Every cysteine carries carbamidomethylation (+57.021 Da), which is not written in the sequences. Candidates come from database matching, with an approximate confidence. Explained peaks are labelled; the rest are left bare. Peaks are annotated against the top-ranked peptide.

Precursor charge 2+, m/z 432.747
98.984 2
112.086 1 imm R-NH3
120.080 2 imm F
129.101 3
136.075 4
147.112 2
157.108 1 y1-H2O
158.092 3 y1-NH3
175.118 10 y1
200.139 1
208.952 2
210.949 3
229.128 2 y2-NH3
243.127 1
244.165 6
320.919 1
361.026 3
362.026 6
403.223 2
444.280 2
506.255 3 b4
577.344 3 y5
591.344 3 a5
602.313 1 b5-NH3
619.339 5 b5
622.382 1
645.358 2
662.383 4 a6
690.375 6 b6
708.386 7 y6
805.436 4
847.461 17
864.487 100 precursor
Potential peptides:
1) RMAFLAR (0.99)
Modifications: none
Elemental formula: C38H65N13O8S
Calculated monoisotopic mass: 863.4800 Da
Cleavages seen: 5 of 6
Protein's organism: Mus musculus
Order not fixed by the main ion series: A3-F4

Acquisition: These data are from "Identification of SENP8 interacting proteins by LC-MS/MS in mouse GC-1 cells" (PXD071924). The biological source of the sample is Mus musculus. Experimental condition: strain: GC-1 spermatogonial cell line; material: cell lysate; extract: anti-Flag immunoprecipitation, in-gel digest. Proteins were subjected to digestion with trypsin. The spectra were recorded on Orbitrap Fusion Lumos. Fragment peaks have been charge-reduced to 1+ wherever their charge could be determined.